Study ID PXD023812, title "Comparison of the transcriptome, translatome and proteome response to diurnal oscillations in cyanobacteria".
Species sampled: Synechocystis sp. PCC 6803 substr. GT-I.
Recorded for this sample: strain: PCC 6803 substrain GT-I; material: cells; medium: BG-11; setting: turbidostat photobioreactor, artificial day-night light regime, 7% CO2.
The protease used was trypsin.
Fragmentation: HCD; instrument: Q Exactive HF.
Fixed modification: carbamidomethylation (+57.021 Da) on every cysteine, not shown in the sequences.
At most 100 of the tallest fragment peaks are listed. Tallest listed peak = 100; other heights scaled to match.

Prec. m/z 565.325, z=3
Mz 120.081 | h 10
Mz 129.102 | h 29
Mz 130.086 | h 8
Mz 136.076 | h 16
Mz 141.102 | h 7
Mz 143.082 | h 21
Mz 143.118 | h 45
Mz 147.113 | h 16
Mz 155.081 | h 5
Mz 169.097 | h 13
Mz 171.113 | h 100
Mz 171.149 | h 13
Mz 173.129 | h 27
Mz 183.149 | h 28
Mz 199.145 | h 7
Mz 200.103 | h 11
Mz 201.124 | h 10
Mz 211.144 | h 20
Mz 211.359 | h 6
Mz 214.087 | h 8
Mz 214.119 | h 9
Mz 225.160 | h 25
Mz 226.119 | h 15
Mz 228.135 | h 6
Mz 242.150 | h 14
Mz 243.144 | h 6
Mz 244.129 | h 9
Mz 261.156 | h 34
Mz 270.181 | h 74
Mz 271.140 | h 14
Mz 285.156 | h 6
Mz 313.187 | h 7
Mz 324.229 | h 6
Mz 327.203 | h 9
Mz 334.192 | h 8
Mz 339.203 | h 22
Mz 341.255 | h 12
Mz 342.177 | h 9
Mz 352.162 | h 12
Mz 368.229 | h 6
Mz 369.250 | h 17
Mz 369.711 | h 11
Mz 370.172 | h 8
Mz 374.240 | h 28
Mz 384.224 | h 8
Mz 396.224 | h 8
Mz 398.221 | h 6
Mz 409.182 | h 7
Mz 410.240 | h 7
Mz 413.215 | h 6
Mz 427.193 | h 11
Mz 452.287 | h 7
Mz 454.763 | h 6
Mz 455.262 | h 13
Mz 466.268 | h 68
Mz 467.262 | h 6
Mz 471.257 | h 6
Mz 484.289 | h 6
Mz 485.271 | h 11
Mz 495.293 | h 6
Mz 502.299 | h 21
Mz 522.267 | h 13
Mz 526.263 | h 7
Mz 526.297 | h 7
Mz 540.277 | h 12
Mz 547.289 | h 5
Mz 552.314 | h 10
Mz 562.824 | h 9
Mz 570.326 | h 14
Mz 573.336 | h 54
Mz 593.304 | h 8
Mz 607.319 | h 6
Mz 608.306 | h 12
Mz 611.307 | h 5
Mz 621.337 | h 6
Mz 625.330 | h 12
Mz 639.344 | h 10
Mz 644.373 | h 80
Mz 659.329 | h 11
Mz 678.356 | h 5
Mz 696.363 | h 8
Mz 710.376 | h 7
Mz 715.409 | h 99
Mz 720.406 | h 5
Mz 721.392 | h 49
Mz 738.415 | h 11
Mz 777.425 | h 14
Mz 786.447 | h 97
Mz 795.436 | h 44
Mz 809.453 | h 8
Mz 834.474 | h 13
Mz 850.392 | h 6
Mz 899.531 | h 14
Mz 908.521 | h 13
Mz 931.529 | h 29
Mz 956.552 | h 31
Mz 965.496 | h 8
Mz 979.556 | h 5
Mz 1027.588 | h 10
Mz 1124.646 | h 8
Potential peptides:
  VAVVGSGPAGLAAAAQLNK - 99%
Elemental formula: C74H128N22O23 | Explained intensity: 66% | From protein: NADH-glutamate synthase small subunit (gltD, P72762) | Residues: 155-173 | Organism: Synechocystis sp. | Observed mass: 1692.953 Da
Ions assigned:
mz,ion
129.10,y1-H2O+
130.09,y1-NH3+
141.10,internal-PA-CO
143.08,internal-AA
143.12,a2+
147.11,y1+
155.08,internal-GP
169.10,internal-PA
171.11,b2+
171.15,internal-VV-CO
199.15,internal-VV
200.10,internal-AQ
214.12,internal-AAA
226.12,internal-GPA
228.14,internal-LN
242.15,internal-QL
243.14,y2-H2O+
244.13,y2-NH3+
261.16,y2+
270.18,b3+
271.14,internal-AAQ
285.16,internal-AAAA
313.19,internal-AQL
327.20,internal-AVVG
339.20,internal-PAGL
341.26,a4+
342.18,internal-AAAQ
369.25,b4+
374.24,y3+
384.22,internal-AAQL
410.24,internal-PAGLA
484.29,y4-H2O+
485.27,y4-NH3+
495.29,b6-H2O+
502.30,y4+
552.31,b7-H2O+
562.82,y12++
570.33,b7+
573.34,y5+
644.37,y6+
715.41,y7+
720.41,b9-H2O+
738.42,b9+
777.43,b10-H2O+
786.45,y8+
795.44,b10+
899.53,y9+
908.52,b11+
956.55,y10+
979.56,b12+
1027.59,y11+
1124.65,y12+